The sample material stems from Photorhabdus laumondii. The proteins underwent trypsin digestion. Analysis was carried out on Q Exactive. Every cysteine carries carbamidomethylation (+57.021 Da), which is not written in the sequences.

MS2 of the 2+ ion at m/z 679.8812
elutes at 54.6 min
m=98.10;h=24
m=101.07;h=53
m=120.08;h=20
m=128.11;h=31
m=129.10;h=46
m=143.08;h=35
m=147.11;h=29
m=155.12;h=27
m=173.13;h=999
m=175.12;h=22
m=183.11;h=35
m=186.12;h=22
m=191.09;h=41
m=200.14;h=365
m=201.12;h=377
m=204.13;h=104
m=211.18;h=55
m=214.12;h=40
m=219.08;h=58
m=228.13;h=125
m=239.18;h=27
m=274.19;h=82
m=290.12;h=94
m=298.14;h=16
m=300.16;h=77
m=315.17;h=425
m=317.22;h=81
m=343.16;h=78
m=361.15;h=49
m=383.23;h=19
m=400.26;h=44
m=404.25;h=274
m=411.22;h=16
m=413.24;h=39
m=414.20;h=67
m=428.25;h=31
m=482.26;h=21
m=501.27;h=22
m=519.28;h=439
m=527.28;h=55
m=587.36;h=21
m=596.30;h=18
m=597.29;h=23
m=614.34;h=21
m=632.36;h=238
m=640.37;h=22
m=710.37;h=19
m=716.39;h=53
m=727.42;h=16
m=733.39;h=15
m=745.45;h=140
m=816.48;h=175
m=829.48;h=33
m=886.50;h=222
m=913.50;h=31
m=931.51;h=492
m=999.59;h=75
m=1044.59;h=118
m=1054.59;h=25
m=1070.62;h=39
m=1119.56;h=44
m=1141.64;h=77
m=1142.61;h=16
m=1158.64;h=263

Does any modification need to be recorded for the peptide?
Yep: deamidation on N9.

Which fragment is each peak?
y1-H2O 129.10
y1 147.11
a2 173.13
b2-H2O 183.11
y2-H2O 186.12
int. NI-CO 200.14
b2 201.12
y2 204.13
int. VN 214.12
int. NI 228.13
b3-NH3 298.14
int. IDA 300.16
b3 315.17
y3 317.22
int. NID 343.16
a4 400.26
y4 404.25
b4-NH3 411.22
int. IDAL 413.24
int. NIDA 414.20
b4 428.25
y5-H2O 501.27
y5 519.28
b6-H2O 596.30
b6-NH3 597.29
y6 632.36
b7-NH3 710.37
y7 745.45
y8 816.48
y9-H2O 913.50
y9 931.51
y10 1044.59
y11 1158.64

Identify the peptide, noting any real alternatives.
1. TVNIDALIN[Deamidated]SLGK, probability 99%

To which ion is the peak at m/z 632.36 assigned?
It is y6 at m/z 632.36: the last 6 residues (INSLGK), charge 1+.

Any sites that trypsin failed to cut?
None were missed.

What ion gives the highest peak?
m/z: 173.13 | Ion: a2 | Description: the first 2 residues (TV), charge 1+, minus CO

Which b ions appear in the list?
b2, b3 and b4.